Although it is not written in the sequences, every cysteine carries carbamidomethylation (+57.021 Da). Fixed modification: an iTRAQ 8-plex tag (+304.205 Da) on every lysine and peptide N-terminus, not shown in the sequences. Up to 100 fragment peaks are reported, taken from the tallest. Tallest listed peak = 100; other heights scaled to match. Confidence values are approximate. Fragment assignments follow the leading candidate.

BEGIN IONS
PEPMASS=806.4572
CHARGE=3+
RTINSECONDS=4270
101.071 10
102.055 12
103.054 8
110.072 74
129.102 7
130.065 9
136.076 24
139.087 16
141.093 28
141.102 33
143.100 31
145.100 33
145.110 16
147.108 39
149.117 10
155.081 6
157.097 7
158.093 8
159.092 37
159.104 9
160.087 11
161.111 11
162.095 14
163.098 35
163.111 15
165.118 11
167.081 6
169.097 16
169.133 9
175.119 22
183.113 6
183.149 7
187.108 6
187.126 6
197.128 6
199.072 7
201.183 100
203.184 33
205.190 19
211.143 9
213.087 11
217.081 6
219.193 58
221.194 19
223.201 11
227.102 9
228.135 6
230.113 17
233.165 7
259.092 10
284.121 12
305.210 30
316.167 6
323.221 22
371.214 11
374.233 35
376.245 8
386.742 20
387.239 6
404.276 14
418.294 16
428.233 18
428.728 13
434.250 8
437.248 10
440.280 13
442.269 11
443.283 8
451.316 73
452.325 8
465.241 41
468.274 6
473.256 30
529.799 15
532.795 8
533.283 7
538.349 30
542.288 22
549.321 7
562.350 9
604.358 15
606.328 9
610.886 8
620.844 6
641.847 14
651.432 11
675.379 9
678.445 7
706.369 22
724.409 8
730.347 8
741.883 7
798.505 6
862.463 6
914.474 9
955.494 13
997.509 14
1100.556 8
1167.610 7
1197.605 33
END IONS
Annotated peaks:
- 175.119: y1 +R
- 730.347: y6
- 914.474: y8 +AL
- 1100.556: y9 +W
- 1197.605: y10 +P
- 465.241: b1 +C
- 675.379: b3 +PL
- 610.886: b5^2+ +LK
- 158.093: y1-NH3
- 437.248: a1
- 136.076: imm(Y)
- 159.092: imm(W)
Rank 1: CPLLKPWALTFSYGR
ID confidence: 0.90
Elemental formula: C100[13C]14H177N27[15N]2O26S | Precursor error: -2.2 ppm | Explained intensity: 13% | Bond coverage: 7 of 14 | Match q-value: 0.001 | Protein's organism: Homo sapiens | Order not shown by the fragments: P2-L3, L4-K5, A8-L9, T10-G14

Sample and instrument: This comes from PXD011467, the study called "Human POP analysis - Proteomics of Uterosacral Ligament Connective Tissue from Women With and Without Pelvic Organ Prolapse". The sample originates from Homo sapiens. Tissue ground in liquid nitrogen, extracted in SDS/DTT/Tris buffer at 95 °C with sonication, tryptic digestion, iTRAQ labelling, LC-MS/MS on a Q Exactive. Conditions of this sample: material: uterosacral ligament connective tissue. Cleavage enzyme: trypsin. Instrument of acquisition: Q Exactive.